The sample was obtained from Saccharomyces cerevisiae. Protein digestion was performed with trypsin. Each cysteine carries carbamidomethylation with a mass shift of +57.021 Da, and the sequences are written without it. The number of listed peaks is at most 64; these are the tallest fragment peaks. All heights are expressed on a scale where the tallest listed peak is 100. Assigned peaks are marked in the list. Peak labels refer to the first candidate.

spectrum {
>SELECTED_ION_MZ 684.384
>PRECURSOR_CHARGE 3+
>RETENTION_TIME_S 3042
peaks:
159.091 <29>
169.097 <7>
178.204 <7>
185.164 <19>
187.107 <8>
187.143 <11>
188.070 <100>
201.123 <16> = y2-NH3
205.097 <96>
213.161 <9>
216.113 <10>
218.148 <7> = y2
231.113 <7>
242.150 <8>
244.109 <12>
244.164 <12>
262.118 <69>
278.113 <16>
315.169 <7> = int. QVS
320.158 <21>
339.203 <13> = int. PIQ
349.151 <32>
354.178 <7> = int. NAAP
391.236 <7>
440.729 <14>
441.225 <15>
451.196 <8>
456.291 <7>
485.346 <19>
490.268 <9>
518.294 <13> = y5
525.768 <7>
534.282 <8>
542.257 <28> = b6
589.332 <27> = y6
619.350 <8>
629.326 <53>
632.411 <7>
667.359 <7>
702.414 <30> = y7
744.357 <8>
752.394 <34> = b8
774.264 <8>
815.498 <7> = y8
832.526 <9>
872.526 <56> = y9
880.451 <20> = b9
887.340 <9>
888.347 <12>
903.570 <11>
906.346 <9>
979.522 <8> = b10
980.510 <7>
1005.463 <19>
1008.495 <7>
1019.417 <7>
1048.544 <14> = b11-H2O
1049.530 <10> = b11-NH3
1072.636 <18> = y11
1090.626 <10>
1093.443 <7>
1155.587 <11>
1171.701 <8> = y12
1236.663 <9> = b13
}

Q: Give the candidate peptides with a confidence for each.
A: TPSNAAPIQVSLGILATQAAK
Estimated probability: 90%

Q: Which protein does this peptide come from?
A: Nucleolar complex-associated protein 3 (NOC3, Q07896), residues 237 to 257.

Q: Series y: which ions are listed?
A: y2, y5, y6, y7, y8, y9, y11 and y12.